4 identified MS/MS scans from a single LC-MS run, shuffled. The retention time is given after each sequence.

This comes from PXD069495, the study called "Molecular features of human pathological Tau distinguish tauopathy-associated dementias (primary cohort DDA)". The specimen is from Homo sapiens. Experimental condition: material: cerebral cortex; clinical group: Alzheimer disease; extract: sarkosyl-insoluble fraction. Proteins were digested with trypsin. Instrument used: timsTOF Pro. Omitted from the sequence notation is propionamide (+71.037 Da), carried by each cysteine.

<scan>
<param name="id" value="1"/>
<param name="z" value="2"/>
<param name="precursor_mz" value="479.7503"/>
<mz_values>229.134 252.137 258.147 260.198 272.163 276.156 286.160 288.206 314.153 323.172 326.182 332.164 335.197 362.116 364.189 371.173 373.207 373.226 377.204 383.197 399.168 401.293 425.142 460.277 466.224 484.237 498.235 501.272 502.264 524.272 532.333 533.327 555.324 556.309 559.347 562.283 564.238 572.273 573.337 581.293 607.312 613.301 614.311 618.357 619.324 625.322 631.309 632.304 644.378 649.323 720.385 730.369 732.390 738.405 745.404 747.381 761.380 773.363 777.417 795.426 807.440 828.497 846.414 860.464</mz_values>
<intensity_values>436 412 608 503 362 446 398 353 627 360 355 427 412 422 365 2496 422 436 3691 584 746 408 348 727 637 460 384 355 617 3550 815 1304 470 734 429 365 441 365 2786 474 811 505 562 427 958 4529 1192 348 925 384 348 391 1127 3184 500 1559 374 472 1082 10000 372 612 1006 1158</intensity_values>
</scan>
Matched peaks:
258.15 → y2-H2O
272.16 → GLT internal
276.16 → y2
377.20 → y3
524.27 → y4
607.31 → y5-H2O
625.32 → y5
738.41 → y6
777.42 → y7-H2O
795.43 → y7
Peptide: YGLTFTEK
P(correct): 99%
Runners-up: none close
Recorded at 41.9 min

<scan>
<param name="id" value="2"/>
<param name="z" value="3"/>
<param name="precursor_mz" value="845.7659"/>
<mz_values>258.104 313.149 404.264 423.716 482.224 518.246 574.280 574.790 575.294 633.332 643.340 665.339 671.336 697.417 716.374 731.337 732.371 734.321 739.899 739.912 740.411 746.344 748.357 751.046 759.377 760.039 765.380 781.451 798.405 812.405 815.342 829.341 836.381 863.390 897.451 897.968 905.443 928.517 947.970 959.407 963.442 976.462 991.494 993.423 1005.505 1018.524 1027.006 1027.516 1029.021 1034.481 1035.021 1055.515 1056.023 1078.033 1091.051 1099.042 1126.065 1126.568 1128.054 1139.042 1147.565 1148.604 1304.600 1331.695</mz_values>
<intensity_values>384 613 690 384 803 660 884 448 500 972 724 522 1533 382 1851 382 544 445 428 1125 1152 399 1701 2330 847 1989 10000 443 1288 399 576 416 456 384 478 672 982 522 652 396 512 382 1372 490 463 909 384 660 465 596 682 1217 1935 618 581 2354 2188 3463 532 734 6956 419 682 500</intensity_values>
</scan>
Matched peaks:
313.15 → PSGA internal
404.26 → y3
574.28 → y9(2+)
633.33 → y5
731.34 → y6-NH3
748.36 → y6
765.38 → y21(3+)
798.41 → y22(3+)
812.41 → y13(2+)
897.45 → y15(2+)
905.44 → y7
947.97 → y16(2+)
991.49 → y17(2+)
1018.52 → y8
1027.01 → y18(2+)
1027.52 → y18(2+) iso1
1055.52 → y19(2+)
1056.02 → y19(2+) iso1
1099.04 → y20(2+)
1139.04 → y21-NH3(2+)
1147.57 → y9
1331.70 → y11
Peptide: AAVPSGASTGIYEALELR(+0.98)DNDKTR
P(correct): 90%
Runners-up: none close
Recorded at 67.2 min

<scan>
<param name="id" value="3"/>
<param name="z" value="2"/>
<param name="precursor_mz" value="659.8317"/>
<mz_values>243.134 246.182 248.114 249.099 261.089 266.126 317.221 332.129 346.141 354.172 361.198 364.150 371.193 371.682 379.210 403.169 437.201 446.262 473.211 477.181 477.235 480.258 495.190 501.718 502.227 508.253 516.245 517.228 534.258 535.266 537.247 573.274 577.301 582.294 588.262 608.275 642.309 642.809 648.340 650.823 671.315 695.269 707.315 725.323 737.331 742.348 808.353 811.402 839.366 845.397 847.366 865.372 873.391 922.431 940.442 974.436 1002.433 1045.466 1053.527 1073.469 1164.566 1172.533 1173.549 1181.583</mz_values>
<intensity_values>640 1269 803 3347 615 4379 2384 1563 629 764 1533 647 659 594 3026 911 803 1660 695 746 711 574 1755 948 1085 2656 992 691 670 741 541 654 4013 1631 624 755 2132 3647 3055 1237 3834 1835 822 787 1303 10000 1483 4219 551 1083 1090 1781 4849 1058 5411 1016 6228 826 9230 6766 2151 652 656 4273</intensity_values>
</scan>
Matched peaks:
243.13 → IE internal
246.18 → y2
248.11 → b2-H2O
249.10 → b2-NH3
261.09 → ME internal
266.13 → b2
317.22 → y3
332.13 → AME internal
346.14 → EYA-H2O internal
361.20 → b3-H2O
364.15 → EYA internal
371.19 → QIE internal
371.68 → b6(2+)
379.21 → b3
437.20 → b7(2+)
446.26 → y4
477.24 → IEYA internal
480.26 → a4
495.19 → EYAM internal
501.72 → b8(2+)
508.25 → b4
534.26 → QIEY internal
537.25 → b9(2+)
577.30 → y5
582.29 → y10-H2O(2+)
648.34 → y6
650.82 → precursor-H2O(2+)
671.32 → b5
725.32 → b6-NH3
742.35 → b6
811.40 → y7
845.40 → a7
873.39 → b7
922.43 → y8-H2O
940.44 → y8
974.44 → a8
1002.43 → b8
1053.53 → y9
1073.47 → b9
1164.57 → y10-NH3
1172.53 → b10
1181.58 → y10
Peptide: HQIEYAMEAVK
P(correct): 99%
Runners-up: none close
Recorded at 33.4 min

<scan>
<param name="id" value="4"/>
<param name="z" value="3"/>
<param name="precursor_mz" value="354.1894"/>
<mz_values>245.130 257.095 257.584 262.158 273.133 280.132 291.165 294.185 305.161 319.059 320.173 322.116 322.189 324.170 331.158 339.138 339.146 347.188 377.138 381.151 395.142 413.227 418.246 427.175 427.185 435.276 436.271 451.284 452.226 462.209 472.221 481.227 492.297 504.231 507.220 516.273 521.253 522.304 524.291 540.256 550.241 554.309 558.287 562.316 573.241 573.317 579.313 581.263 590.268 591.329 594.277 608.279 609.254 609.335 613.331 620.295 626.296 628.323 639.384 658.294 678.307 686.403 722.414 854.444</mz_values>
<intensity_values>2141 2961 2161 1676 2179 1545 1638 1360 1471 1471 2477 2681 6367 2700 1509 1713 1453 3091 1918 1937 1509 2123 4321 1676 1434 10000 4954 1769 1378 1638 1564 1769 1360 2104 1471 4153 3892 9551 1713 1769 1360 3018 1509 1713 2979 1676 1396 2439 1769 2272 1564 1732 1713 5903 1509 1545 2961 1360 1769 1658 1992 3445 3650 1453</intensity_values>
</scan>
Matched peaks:
305.16 → y2-NH3
322.12 → b3-NH3
322.19 → y2
339.14 → b3
418.25 → y3-NH3
435.28 → y3
452.23 → b4
521.25 → b5-H2O
522.30 → y4
591.33 → y5-H2O
608.28 → b6-H2O
609.25 → b6-NH3
609.34 → y5
626.30 → b6
722.41 → y6
Peptide: SNHISSLFR
P(correct): 99%
Runners-up: none close
Recorded at 30.0 min